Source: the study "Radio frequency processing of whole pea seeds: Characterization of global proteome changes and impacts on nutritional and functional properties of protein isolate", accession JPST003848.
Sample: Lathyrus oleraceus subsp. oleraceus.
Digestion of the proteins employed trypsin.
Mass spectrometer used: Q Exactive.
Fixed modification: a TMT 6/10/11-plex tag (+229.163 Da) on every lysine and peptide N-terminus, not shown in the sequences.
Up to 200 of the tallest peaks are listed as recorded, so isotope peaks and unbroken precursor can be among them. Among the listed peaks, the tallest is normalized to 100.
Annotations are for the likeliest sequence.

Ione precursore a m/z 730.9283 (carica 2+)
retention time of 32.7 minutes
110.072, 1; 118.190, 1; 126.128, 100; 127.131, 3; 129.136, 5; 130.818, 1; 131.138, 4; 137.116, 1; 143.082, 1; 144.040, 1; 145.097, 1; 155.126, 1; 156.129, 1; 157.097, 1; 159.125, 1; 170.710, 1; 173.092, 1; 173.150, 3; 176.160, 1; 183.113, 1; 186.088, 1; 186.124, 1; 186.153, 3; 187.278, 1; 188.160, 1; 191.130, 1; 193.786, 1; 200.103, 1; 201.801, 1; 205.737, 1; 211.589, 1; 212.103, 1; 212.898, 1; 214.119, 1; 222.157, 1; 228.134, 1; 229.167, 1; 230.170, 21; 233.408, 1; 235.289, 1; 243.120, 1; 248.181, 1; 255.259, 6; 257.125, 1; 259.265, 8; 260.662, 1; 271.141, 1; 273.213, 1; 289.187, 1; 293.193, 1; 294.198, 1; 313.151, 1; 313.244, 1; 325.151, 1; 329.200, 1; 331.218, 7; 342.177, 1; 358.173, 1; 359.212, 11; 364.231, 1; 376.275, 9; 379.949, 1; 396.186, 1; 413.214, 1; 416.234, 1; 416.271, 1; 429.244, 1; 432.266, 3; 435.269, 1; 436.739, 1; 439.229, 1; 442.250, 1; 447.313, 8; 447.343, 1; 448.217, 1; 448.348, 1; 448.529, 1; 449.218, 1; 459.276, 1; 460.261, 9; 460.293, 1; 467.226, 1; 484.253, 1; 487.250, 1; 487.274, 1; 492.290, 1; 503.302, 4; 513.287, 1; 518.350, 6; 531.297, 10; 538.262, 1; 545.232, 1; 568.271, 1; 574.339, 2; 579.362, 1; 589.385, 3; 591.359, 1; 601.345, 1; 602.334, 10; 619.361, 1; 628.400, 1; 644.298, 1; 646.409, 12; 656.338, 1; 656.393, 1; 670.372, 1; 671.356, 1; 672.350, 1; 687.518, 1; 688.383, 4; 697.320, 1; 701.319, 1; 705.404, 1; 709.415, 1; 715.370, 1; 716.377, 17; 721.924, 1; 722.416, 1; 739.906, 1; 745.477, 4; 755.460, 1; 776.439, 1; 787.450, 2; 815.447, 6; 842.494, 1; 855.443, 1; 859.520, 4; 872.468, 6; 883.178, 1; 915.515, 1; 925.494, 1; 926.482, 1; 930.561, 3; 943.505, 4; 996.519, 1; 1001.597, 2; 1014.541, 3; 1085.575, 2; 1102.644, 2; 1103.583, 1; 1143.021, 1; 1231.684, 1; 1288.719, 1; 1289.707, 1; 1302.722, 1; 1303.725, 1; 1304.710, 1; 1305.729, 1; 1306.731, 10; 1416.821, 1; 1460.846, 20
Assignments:
  126.128 reporter
  127.131 reporter
  129.136 reporter
  131.138 reporter
  143.082 internal AA
  145.097 internal TA-CO
  157.097 internal VG
  173.092 internal TA
  186.088 internal AN
  186.124 internal NV-CO
  200.103 internal GAA
  214.119 internal NV
  228.134 internal VGA
  230.170 whole tag
  257.125 internal AAN
  271.141 internal NVG
  331.218 a1
  342.177 internal ANVG
  358.173 internal TAAN
  359.212 b1
  376.275 y1
  432.266 a2
  442.250 b2-H2O
  447.313 y2
  460.261 b2
  503.302 a3
  513.287 b3-H2O
  518.350 y3
  531.297 b3
  574.339 a4
  589.385 y4
  602.334 b4
  646.409 y5
  688.383 a5
  716.377 b5
  721.924 p-H2O^2
  722.416 p-NH3^2
  745.477 y6
  787.450 a6
  815.447 b6
  842.494 y7-NH3
  855.443 b7-NH3
  859.520 y7
  872.468 b7
  915.515 a8
  925.494 b8-H2O
  926.482 b8-NH3
  930.561 y8
  943.505 b8
  1001.597 y9
  1014.541 b9
  1085.575 b10
  1102.644 y10
  1460.846 p
Best hit: ETAANVGAAAK
Conf.: high
PTMs: only the fixed ones; Monoisotopic mass: 1459.8400 Da; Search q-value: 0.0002; Neutral mass: 1459.842 Da; Order taken from the database: none